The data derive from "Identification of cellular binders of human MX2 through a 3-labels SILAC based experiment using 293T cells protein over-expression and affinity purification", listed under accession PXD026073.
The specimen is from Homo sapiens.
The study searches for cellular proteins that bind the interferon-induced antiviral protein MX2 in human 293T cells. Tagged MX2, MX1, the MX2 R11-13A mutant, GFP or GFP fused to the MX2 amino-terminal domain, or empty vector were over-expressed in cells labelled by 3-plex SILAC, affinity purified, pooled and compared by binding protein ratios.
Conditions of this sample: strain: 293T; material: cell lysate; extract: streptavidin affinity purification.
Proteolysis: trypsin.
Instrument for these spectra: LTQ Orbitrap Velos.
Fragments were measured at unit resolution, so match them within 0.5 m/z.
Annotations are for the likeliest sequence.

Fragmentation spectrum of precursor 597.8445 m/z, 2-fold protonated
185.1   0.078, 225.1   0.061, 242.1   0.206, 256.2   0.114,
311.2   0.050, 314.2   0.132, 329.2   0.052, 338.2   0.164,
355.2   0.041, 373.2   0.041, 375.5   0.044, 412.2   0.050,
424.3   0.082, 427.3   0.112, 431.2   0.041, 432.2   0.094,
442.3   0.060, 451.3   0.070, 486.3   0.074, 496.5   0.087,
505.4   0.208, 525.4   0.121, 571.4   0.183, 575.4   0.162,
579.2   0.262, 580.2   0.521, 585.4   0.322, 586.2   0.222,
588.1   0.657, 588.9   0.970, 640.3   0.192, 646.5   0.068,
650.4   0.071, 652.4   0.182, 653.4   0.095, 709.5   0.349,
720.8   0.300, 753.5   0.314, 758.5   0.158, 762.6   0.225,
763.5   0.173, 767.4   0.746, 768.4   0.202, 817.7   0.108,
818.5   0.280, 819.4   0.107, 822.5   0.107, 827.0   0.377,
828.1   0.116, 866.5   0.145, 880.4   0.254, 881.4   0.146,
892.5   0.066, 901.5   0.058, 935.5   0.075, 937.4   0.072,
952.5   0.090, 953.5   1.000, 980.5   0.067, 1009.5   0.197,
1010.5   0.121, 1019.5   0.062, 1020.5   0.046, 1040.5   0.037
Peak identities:
412.2 y3 +QEK(+8)
525.4 y4 +I
640.3 y5 +D
753.5 y6 +L
866.5 y7 +L
953.5 y8 +S
242.1 b2 +IQ
329.2 b3 +S
442.3 b4 +L
1040.5 b9
935.5 y8-H2O
225.1 b2-NH3
311.2 b3-H2O
424.3 b4-H2O
652.4 b6-H2O
588.9 precursor-H2O(2+)
Call: IQSLLDIQEK(+8)
Confidence: 0.99
Calculated monoisotopic mass: 1193.6747 Da
Precursor mass error: -0.2 ppm
Matched intensity: 30%
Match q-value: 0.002
From protein: Ubiquitin carboxyl-terminal hydrolase 7 (USP7, Q93009)
Protein's organism: Homo sapiens
Precursor neutral mass: 1193.674 Da
Residues whose order the peaks leave open: I1-Q2, Q8-E9